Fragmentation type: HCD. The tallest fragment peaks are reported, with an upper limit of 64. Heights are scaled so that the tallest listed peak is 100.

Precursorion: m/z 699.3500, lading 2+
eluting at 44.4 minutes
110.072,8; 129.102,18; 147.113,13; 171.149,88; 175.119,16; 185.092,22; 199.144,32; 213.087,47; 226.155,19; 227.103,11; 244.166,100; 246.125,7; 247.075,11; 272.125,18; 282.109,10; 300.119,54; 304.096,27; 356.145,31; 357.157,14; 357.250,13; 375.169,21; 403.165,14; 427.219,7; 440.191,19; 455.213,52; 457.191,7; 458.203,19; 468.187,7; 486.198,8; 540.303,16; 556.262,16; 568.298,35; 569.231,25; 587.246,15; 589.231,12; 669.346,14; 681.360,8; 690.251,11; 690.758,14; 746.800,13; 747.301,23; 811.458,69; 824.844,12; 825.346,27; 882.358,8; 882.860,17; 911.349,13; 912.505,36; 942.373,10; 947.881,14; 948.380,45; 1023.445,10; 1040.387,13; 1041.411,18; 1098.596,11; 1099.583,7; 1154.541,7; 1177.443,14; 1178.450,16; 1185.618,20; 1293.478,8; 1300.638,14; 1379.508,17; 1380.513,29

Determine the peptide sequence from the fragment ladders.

Precursor: m/z 699.3500; charge: 2+; neutral mass: 1396.685 Da.

y series, C-terminal end first, starting from the mass of water plus a proton (19.018):
y1 147.113: +128.095 = K
y2 244.166: +97.053 = P
y3 357.250: +113.084 = L/I
y? 811.458: +454.208 = a gap (residues unknown)
y? 912.505: +101.047 = T
y? 1185.618: +273.113 = a gap that may be C(+57.02) + L/I, or S + W (this step gives no order)
y? 1300.638: +115.020 = D
MH+ exceeds the last y ion by 97.05, corresponding to P

b series, N-terminal residue first, counted from a proton (1.007):
b2 213.087: +212.080 = a gap that may be D + P (this step gives no order)
b3 300.119: +87.032 = S
b4 486.198: +186.079 = W
b5 587.246: +101.048 = T
b? 1154.541: +567.295 = a gap (residues unknown)
From the end of the b ladder to the whole peptide (MH+, less water): 225.14 = a gap that may be K + P (this step gives no order)

Together the steps give PDSWT<gap 454.208>LPK, with each open stretch written as its mass. Mass does not tell L from I, so L stands for either.

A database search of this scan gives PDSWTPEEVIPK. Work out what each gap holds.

The gap of 454.208 is PEEV, calculated 454.206.
Total: 1396.687 Da calculated, 1396.685 Da from the precursor.

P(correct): 99%
Explained peaks: 129.102 is y1-H2O+, 147.113 is y1+, 185.092 is a2+, 213.087 is b2+, 226.155 is y2-H2O+, 244.166 is y2+, 272.125 is a3+, 282.109 is b3-H2O+, 300.119 is b3+, 356.145 is internal PEE, 357.157 is internal SWT-H2O, 357.250 is y3+, 375.169 is internal SWT, 455.213 is internal PEEV, 457.191 is internal TPEE, 458.203 is a4+, 468.187 is b4-H2O+, 486.198 is b4+, 568.298 is internal PEEVI, 569.231 is b5-H2O+, 587.246 is b5+, 811.458 is y7+, 912.505 is y8+, 1023.445 is b9-H2O+, 1154.541 is b10+, 1185.618 is y10+, 1300.638 is y11+